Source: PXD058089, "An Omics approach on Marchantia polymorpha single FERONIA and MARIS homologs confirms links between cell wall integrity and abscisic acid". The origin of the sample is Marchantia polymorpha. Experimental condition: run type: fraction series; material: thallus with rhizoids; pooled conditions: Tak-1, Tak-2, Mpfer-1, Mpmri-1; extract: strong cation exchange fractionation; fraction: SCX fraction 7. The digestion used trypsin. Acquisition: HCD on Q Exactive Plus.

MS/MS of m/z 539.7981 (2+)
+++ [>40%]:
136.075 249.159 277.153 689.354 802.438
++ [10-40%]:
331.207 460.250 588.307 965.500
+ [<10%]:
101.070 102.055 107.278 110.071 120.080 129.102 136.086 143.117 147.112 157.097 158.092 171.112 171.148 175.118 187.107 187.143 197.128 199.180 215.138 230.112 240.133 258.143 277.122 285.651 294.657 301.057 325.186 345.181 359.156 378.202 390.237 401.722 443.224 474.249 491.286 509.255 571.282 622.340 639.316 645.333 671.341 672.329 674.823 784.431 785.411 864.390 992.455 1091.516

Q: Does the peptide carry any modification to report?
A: The answer is no.

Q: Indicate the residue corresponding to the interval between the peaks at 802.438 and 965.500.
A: gap=163.062; residue=tyrosine (Y); residue mass=163.063

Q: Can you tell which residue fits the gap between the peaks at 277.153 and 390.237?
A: gap=113.084; residue=leucine or isoleucine (L/I); residue mass=113.084

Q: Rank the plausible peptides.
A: LYITQEGVR
Probability correct: 99%
Other contenders: none in contention

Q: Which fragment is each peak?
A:
101.070,imm. Q
102.055,imm. E
129.102,internal GV-CO
136.075,imm. Y
157.097,internal GV
158.092,y(1)-NH3
175.118,y(1)
187.143,internal IT-CO
197.128,internal IT-H2O
215.138,internal IT
230.112,internal TQ
249.159,a(2)
277.153,b(2)
285.651,y(5)-H2O^2
294.657,y(5)^2
331.207,y(3)
345.181,y(6)^2
359.156,internal TQE
378.202,internal YIT
390.237,b(3)
401.722,y(7)^2
443.224,y(4)-NH3
460.250,y(4)
474.249,y(8)-H2O^2
491.286,b(4)
571.282,y(5)-NH3
588.307,y(5)
671.341,y(6)-H2O
672.329,y(6)-NH3
689.354,y(6)
784.431,y(7)-H2O
785.411,y(7)-NH3
802.438,y(7)
965.500,y(8)

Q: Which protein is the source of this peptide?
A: MHD domain-containing protein (AXG93_1712s1450, A0A176W0I6), residues 135 to 143.

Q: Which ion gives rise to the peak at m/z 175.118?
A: m/z 175.118 is assigned as y(1), that is, the last residue (R), charge 1+.